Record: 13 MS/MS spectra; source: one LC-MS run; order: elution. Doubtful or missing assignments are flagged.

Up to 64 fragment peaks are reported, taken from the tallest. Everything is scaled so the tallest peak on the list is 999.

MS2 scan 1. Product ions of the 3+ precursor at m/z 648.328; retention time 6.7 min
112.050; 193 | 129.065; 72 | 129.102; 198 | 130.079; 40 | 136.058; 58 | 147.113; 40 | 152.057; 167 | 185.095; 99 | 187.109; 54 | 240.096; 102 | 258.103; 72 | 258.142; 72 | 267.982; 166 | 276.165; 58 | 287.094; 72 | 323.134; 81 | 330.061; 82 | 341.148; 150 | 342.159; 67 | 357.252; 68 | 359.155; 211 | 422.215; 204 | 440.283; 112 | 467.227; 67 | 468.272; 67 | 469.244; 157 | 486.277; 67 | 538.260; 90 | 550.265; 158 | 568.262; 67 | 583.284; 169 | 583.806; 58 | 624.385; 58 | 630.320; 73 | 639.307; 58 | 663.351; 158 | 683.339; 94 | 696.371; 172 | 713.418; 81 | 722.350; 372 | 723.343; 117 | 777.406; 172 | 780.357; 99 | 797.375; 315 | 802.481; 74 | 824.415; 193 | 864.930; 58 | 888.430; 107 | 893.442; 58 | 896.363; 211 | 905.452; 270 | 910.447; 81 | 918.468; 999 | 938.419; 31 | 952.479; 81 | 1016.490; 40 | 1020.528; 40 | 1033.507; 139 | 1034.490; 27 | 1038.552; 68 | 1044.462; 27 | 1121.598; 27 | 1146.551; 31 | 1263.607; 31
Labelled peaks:
147.11  y1 +K
422.22  y3 +M(ox)Q
550.27  y4 +Q
663.35  y5 +L
777.41  y6 +N
905.45  y7 +Q
1033.51  y8 +Q
864.93  y14(2+)
683.34  b6
797.38  b7 +N
910.45  b8 +L
129.10  y1-H2O
258.14  y2-NH3
888.43  y7-NH3
1016.49  y8-NH3
538.26  b5-NH3
780.36  b7-NH3
893.44  b8-NH3
1020.53  b9-H2O
1263.61  b11-NH3
187.11  a2
Potential peptides:
1. DVKPDQNLQQNLQM(ox)QK | high
Share of listed intensity explained: 32%
Cleavages seen: 10 of 15
Measured neutral mass: 1941.962 Da

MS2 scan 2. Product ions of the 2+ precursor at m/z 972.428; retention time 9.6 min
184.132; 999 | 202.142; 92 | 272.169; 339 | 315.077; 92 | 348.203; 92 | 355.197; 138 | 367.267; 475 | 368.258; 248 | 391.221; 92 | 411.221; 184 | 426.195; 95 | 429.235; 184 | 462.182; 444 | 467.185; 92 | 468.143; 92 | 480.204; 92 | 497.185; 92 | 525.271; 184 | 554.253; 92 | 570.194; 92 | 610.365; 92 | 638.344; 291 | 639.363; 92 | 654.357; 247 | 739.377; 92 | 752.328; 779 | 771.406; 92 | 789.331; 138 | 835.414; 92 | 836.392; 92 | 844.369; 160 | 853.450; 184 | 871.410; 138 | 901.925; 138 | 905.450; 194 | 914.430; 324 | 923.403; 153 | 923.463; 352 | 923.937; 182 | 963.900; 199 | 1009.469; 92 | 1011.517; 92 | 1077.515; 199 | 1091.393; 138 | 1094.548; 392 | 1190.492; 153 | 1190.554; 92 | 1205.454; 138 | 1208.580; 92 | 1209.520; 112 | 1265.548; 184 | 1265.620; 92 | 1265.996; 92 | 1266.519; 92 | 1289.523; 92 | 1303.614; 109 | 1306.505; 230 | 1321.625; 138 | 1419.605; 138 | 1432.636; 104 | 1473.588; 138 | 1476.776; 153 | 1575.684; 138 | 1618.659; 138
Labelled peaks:
272.17  y2 +PR
752.33  y6
1205.45  y10
1306.51  y11 +T
1419.61  y12 +I
1618.66  y14 +AQ
525.27  b5
638.34  b6 +I
853.45  b8 +TN
1011.52  b10 +SA
654.36  y6-H3PO4
554.25  y10-H3PO4(2+)
1321.63  y12-H3PO4
923.46  b9-NH3
1094.55  b11-H3PO4
963.90  precursor-NH3(2+)
426.20  int. PEAQ
Potential peptides:
1. VPEAQITNSAT(ph)PTTT(ph)PR | low
2. VPEAQITNS(ph)ATPTTT(ph)PR | very low
3. VPEAQITNSAT(ph)PTT(ph)TPR | very low
The fragments leave the site open.
Measured neutral mass: 1942.841 Da

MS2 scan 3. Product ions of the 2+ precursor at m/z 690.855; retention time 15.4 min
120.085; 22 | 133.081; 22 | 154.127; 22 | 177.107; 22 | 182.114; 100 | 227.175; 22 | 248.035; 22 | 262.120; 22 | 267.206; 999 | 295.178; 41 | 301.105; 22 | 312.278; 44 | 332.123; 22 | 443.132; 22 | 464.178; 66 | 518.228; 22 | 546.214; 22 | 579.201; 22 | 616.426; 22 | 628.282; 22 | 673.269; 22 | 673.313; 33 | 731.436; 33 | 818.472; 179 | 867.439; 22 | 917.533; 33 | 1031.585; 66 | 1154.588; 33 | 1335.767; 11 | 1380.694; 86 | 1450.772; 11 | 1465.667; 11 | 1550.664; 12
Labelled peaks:
731.44  y7
818.47  y8 +S
917.53  y9 +V
1031.59  y10 +N
464.18  b4
332.12  b3-H2O
546.21  b5-NH3
Potential peptides:
1. DSFNVSDLTAALK | fairly high
Share of listed intensity explained: 20%
Cleavages seen: 4 of 12
Measured neutral mass: 1379.695 Da

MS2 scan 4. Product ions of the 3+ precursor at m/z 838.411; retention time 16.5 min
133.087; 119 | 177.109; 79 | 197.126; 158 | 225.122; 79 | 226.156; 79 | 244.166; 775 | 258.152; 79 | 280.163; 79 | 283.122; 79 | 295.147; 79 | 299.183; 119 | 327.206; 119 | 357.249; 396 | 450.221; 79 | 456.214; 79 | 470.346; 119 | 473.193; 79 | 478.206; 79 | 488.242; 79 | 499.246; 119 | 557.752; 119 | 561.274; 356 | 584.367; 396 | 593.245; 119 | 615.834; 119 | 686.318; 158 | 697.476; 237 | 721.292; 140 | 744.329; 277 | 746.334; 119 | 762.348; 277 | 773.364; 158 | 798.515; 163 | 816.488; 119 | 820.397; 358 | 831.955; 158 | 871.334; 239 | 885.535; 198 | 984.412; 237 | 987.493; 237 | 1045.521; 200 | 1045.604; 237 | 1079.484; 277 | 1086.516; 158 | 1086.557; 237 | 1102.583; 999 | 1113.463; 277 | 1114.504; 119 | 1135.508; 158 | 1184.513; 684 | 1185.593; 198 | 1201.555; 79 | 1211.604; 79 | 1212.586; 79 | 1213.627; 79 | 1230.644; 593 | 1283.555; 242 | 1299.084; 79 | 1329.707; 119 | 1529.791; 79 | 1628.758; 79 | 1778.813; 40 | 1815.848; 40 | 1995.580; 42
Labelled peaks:
244.17  y2 +PK
357.25  y3 +L
584.37  y5 +NL
798.52  y7 +TL
885.54  y8 +S
1102.58  y10 +GC(cam)
1230.64  y11 +Q
615.83  y11(2+)
1329.71  y12 +V
1529.79  y14 +EA
258.15  b2 +RT
871.33  b7
984.41  b8 +I
1113.46  b9 +E
1184.51  b10 +A
1283.56  b11 +V
1135.51  b20(2+)
1213.63  y11-NH3
561.27  b5-H3PO4
773.36  b7-H3PO4
1086.52  b10-H3PO4
1185.59  b11-H3PO4
1086.56  b20-H3PO4(2+)
Potential peptides:
1. RTSS(ph)FPDIEAVQGC(cam)STLNLLPK | low
2. RTS(ph)SFPDIEAVQGC(cam)STLNLLPK | very low
The fragments leave the site open.
Measured neutral mass: 2512.211 Da

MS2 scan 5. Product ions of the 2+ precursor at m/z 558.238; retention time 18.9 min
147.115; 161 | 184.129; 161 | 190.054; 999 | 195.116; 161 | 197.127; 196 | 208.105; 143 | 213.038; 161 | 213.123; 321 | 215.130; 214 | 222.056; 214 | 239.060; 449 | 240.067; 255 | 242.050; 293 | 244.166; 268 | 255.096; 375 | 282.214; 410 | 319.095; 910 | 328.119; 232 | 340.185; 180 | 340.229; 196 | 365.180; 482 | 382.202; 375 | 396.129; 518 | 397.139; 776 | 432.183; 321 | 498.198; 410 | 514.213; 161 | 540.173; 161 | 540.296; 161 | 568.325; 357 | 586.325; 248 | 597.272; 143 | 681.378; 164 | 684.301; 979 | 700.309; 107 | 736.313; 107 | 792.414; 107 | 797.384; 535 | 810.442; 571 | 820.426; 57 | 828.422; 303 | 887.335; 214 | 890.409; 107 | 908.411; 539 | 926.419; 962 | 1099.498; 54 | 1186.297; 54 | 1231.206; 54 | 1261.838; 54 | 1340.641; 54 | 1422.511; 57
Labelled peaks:
147.12  y1 +K
244.17  y2 +P
498.20  y4 +SS(ph)
597.27  y5 +V
684.30  y6 +S
797.38  y7 +L
926.42  y8 +E
190.05  b1 +(ac)-M(ox)
319.10  b2 +E
432.18  b3 +L
586.33  y6-H3PO4
908.41  y8-H2O
Potential peptides:
1. (ac)-M(ox)ELSVSS(ph)PK | fairly high
2. (ac)-M(ox)ELSVS(ph)SPK | very low
The fragments leave the site open.
Share of listed intensity explained: 42%
Cleavages seen: 7 of 8
Measured neutral mass: 1114.461 Da

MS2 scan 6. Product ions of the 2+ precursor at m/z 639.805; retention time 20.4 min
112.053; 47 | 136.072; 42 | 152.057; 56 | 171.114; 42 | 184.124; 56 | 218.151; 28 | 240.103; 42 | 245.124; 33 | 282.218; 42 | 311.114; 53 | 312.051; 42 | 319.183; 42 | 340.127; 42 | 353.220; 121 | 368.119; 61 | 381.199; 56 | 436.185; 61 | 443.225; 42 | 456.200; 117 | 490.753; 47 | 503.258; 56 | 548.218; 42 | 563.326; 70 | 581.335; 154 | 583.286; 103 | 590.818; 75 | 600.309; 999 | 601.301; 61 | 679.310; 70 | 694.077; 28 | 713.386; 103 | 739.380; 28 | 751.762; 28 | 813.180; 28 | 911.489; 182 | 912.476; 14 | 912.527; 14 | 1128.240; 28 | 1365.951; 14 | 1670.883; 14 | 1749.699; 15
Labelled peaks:
503.26  y5
600.31  y6 +P
713.39  y7 +L
911.49  y9 +PT
368.12  b3 +SLS(ph)
679.31  b6 +PTL
245.12  y2-NH3
583.29  y6-NH3
490.75  y10-H3PO4(2+)
548.22  b5-H2O
581.34  b6-H3PO4
340.13  a3
590.82  precursor-H3PO4(2+)
Potential peptides:
1. SLS(ph)PTLPPSGSR | medium
2. S(ph)LSPTLPPSGSR | very low
The fragments leave the site open.
Measured neutral mass: 1277.595 Da

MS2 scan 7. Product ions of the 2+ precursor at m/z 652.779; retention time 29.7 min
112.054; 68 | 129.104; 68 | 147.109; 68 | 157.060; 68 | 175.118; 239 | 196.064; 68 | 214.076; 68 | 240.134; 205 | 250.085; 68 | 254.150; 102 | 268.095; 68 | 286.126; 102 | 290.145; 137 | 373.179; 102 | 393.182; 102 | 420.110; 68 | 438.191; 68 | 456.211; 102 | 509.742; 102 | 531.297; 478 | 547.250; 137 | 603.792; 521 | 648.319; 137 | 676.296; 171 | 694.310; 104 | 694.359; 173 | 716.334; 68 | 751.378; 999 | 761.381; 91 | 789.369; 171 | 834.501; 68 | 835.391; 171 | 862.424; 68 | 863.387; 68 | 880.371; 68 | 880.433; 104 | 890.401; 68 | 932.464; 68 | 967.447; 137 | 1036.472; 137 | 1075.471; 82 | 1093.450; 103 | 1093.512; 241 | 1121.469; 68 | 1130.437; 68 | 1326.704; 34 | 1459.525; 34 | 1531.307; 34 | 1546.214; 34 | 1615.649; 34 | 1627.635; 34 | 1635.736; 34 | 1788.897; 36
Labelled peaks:
175.12  y1 +R
290.15  y2 +D
531.30  y4 +LQ
694.36  y5 +Y
751.38  y6 +G
880.43  y7 +E
967.45  y8 +S
1130.44  b10
863.39  y7-NH3
1036.47  y9-H3PO4
1093.51  y10-H3PO4
547.25  y10-H3PO4(2+)
240.13  b3-H3PO4
456.21  b5-H3PO4
676.30  b7-H3PO4
789.37  b8-H3PO4
603.79  precursor-H3PO4(2+)
Potential peptides:
1. LGS(ph)SEGYLQDR | high
Share of listed intensity explained: 61%
Cleavages seen: 7 of 10
Measured neutral mass: 1303.543 Da

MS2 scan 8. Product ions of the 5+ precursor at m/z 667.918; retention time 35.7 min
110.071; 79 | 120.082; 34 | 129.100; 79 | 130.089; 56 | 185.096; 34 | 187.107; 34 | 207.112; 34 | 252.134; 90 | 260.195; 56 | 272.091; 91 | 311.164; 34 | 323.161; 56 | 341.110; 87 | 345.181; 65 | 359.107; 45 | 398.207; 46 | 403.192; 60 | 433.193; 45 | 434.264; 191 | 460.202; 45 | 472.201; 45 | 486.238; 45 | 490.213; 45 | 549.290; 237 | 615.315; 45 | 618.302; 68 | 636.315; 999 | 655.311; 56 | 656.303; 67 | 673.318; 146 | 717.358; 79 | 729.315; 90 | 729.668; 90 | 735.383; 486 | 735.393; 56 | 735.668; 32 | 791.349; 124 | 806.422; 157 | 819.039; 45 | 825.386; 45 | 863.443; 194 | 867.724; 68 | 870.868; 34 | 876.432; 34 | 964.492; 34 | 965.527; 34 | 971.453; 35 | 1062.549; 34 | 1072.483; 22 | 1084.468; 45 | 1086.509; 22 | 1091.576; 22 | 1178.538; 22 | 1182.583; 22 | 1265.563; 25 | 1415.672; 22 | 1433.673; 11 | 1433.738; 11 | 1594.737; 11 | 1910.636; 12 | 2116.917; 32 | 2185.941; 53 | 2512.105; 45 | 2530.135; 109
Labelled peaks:
260.20  y2 +LK
434.26  y4 +SS
549.29  y5 +D
636.32  y6 +S
735.39  y7 +V
806.42  y8 +A
863.44  y9 +G
964.49  y10 +T
345.18  b3 +KTD
1415.67  b14
791.35  b22(3+)
2530.14  b24 +TG
1265.56  b24(2+)
867.72  b25(3+) +A
618.30  y6-H2O
472.20  b5-NH3
673.32  b7-H2O
2185.94  b20-H2O
2512.11  b24-H2O
187.11  int. VS
398.21  int. PATGA
490.21  int. QHHS
110.07  imm. H
120.08  imm. F
Potential peptides:
1. KTDGSTTPAYAHGQHHSIFS(ph)PATGAVSDSSLK | low
2. KTDGSTTPAYAHGQHHS(ph)IFSPATGAVSDSSLK | very low
3. KTDGSTT(ph)PAYAHGQHHSIFSPATGAVSDSSLK | very low
4. KTDGSTTPAY(ph)AHGQHHSIFSPATGAVSDSSLK | very low
The fragments leave the site open.
Measured neutral mass: 3334.554 Da

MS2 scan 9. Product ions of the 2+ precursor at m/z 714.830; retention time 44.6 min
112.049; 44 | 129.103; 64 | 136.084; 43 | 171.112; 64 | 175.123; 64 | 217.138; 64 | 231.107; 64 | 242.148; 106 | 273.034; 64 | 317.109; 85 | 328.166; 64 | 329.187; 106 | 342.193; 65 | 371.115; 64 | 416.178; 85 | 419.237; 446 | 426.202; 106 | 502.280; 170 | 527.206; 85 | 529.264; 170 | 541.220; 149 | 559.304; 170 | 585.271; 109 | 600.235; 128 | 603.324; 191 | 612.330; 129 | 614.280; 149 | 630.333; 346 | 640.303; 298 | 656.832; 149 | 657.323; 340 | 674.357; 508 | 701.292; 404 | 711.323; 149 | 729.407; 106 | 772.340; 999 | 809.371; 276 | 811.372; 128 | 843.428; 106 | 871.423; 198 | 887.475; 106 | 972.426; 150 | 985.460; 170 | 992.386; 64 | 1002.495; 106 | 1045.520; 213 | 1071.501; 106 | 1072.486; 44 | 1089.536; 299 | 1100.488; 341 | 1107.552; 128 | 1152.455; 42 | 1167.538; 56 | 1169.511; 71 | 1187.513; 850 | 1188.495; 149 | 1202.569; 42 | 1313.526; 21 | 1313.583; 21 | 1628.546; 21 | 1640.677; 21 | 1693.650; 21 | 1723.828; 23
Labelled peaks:
419.24  y3 +PFR
701.29  y5 +TT(ph)
772.34  y6 +A
871.42  y7 +V
985.46  y8 +N
1100.49  y9 +D
1187.51  y10 +S
242.15  b3 +GAI
329.19  b4 +S
657.32  b7 +DNV
502.28  y4-H3PO4
603.32  y5-H3PO4
674.36  y6-H3PO4
887.48  y8-H3PO4
1002.50  y9-H3PO4
1089.54  y10-H3PO4
1169.51  y10-H2O
426.20  b5-H2O
541.22  b6-NH3
640.30  b7-NH3
711.32  b8-NH3
171.11  int. VA
317.11  int. SDN
416.18  int. SDNV
Potential peptides:
1. GAISDNVATT(ph)PFR | high
Share of listed intensity explained: 63%
Cleavages seen: 7 of 12
From protein: Putative transcription elongation factor SPT5 homolog 1 (At4g08350, Q9STN3)
Protein's organism: Arabidopsis thaliana
Measured neutral mass: 1427.645 Da

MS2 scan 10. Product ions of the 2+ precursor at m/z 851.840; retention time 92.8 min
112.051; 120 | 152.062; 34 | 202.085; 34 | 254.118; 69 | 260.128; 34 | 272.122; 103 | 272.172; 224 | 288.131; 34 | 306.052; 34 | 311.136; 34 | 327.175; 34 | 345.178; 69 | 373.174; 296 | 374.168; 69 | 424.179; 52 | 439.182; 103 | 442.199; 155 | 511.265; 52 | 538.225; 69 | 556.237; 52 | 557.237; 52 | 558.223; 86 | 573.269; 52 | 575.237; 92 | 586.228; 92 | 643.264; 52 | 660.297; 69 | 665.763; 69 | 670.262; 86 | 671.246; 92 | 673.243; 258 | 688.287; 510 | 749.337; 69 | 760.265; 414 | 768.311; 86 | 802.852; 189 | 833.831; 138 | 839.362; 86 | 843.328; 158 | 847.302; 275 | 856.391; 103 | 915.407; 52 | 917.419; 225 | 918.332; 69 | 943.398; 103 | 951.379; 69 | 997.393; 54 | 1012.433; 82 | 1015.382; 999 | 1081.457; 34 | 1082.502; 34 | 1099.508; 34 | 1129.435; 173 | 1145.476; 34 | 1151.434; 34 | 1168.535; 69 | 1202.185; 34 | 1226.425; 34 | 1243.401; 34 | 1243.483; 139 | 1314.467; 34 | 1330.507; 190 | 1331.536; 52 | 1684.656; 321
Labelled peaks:
272.17  y2 +PR
673.24  y5 +SM(ox)S(ph)
760.27  y6 +S
847.30  y7 +S
918.33  y8 +A
1015.38  y9 +P
1129.44  y10 +N
1243.48  y11 +N
1330.51  y12 +S
665.76  y12(2+)
272.12  b3 +(ac)-ASA
373.17  b4 +T
688.29  b7 +SNN
856.39  b9 +PA
943.40  b10 +S
749.34  y7-H3PO4
917.42  y9-H3PO4
997.39  y9-H2O
254.12  b3-H2O
442.20  b5-H2O
556.24  b6-H2O
768.31  b8-NH3
839.36  b9-NH3
1012.43  b11-H2O
345.18  a4
660.30  a7
802.85  precursor-H3PO4(2+)
843.33  precursor-NH3(2+)
202.09  int. SN
374.17  int. ATSN
Potential peptides:
1. (ac)-ASATSNNPASSSM(ox)S(ph)PR | fairly high
2. (ac)-ASATSNNPASSS(ph)M(ox)SPR | very low
The fragments leave the site open.
Share of listed intensity explained: 71%
Cleavages seen: 10 of 15
Measured neutral mass: 1701.665 Da

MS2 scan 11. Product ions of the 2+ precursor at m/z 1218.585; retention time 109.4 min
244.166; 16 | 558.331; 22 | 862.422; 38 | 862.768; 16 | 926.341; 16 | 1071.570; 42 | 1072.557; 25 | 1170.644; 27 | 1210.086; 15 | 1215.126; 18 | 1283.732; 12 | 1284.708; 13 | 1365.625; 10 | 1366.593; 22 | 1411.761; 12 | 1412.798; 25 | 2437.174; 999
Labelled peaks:
244.17  y2 +PK
558.33  y5 +VTN
1071.57  y10
1170.64  y11 +V
1283.73  y12 +I
1411.76  y13 +Q
926.34  b8
1365.63  b12
1210.09  precursor-NH3(2+)
Potential peptides:
1. M(ox)TTEC(cam)GTEVQIVGDDLLVTNPK | fairly high
Share of listed intensity explained: 13%
Cleavages seen: 7 of 21
Measured neutral mass: 2435.155 Da

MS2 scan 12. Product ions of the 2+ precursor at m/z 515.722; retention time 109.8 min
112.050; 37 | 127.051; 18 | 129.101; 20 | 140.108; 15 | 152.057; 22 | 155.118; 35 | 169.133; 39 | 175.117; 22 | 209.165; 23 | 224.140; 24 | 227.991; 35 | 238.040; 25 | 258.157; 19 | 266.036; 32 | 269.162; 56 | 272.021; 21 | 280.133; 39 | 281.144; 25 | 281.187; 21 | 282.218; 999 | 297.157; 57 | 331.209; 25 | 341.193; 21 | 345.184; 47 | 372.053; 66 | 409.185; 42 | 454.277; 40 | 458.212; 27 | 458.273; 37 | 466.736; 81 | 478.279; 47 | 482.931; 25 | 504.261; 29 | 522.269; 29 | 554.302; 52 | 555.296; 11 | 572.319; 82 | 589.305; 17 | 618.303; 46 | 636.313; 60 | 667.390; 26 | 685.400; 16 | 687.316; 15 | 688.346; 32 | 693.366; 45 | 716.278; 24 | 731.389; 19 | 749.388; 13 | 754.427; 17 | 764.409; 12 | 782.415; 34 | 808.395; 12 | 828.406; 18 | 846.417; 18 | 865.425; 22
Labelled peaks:
175.12  y1 +R
409.19  y3 +SM(ox)
522.27  y4 +I
636.31  y5 +N
749.39  y6 +L
258.16  y2-CH4SO
458.27  y4-CH4SO
504.26  y4-H2O
618.30  y5-H2O
685.40  y6-CH4SO
731.39  y6-H2O
297.16  b3-H3PO4
466.74  precursor-H3PO4(2+)
Potential peptides:
1. NS(ph)LNISM(ox)R | fairly high
Share of listed intensity explained: 17%
Cleavages seen: 5 of 7
Measured neutral mass: 1029.429 Da

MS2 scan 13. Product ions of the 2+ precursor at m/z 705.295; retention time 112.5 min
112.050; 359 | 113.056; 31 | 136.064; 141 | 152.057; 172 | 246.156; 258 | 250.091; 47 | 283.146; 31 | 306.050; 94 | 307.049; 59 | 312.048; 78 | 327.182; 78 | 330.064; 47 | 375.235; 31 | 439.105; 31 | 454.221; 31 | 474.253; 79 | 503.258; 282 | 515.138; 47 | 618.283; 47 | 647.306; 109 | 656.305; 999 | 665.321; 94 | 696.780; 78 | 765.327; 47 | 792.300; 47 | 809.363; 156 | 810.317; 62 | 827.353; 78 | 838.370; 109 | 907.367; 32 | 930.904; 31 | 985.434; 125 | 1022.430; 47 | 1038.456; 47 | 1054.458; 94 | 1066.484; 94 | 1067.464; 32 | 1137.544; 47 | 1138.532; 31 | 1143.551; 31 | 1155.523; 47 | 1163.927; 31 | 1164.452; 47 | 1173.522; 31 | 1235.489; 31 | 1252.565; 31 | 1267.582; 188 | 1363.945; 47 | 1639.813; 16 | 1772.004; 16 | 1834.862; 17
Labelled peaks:
246.16  y2 +AR
503.26  y4 +QE
618.28  y5 +D
838.37  y7 +GY
985.43  y8 +F
792.30  b6
1164.45  b9 +DQE
1235.49  b10 +A
1054.46  y9-H3PO4
1155.52  y10-H3PO4
327.18  b3-H3PO4
474.25  b4-H3PO4
809.36  b7-H3PO4
656.31  precursor-H3PO4(2+)
696.78  precursor-NH3(2+)
Potential peptides:
1. RTS(ph)FGYDQEAR | fairly high
2. RT(ph)SFGYDQEAR | very low
The fragments leave the site open.
Share of listed intensity explained: 51%
Cleavages seen: 6 of 10
Measured neutral mass: 1408.575 Da

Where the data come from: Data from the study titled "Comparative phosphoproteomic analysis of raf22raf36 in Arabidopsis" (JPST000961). Organism of origin: Arabidopsis thaliana. Phosphopeptide-enriched protein digests from Arabidopsis plants analysed by LC-MS/MS on a TripleTOF 5600. The peptides come from proteins digested with trypsin. Which instrument? TripleTOF 5600.